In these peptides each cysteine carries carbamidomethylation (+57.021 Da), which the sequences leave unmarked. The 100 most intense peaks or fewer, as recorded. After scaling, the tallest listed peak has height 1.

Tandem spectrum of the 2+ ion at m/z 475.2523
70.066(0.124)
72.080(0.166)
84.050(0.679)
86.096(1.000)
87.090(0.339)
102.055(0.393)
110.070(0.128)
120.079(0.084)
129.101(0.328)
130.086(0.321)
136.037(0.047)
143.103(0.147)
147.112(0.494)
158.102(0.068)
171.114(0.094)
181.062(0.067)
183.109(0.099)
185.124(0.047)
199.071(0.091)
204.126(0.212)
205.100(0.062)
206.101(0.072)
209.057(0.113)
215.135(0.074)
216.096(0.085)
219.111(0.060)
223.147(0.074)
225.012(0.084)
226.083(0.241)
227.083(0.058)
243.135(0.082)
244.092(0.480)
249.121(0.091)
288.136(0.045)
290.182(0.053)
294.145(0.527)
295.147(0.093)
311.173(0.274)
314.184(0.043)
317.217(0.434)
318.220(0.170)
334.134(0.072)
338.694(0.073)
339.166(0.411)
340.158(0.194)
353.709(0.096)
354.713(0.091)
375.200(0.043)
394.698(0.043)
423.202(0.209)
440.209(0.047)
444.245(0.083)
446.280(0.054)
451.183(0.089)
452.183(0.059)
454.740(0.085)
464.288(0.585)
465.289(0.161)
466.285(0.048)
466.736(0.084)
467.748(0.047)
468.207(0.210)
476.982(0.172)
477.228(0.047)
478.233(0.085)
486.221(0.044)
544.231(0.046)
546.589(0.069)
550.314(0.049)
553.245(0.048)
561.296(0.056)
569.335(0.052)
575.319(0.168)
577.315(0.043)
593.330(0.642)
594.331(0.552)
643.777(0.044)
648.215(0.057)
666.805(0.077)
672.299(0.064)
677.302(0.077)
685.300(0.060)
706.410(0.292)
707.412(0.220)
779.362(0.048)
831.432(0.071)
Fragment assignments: 86.096 (imm(L/I)) | 102.055 (a1) | 120.079 (imm(F)) | 129.101 (y1-H2O) | 130.086 (y1-NH3) | 147.112 (y1) | 171.114 (int GL) | 216.096 (a2) | 226.083 (b2-H2O) | 243.135 (int IE) | 244.092 (b2) | 317.217 (y3) | 318.220 (y3 13C) | 339.166 (b3-H2O) | 353.709 (y6 2+) | 464.288 (y4) | 465.289 (y4 13C) | 466.736 (p-NH3 2+) | 468.207 (b4-H2O) | 486.221 (b4) | 575.319 (y5-H2O) | 593.330 (y5) | 672.299 (b6-H2O) | 706.410 (y6) | 707.412 (y6 13C)
Matches:
1. ENIEFGLK: very strong
Mods: none
Formula: C43H68N10O14
Calculated mass: 948.4916 Da
Error: -1.7 ppm
Cleavages seen: 5 of 7
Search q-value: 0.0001
Organism: Pseudomonas taiwanensis
Measured neutral mass: 948.490 Da
Order not fixed by the main ion series: E1-N2, G6-L7

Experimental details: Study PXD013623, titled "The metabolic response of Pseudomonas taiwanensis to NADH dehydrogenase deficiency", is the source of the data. The sample comes from Pseudomonas taiwanensis. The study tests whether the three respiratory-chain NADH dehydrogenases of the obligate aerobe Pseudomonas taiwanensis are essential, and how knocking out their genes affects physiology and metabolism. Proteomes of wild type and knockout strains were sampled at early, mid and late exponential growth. The sample: strain: VLB120; material: cells. Peptides were generated by digestion with trypsin. Measured on 6550 iFunnel Q-TOF LC/MS.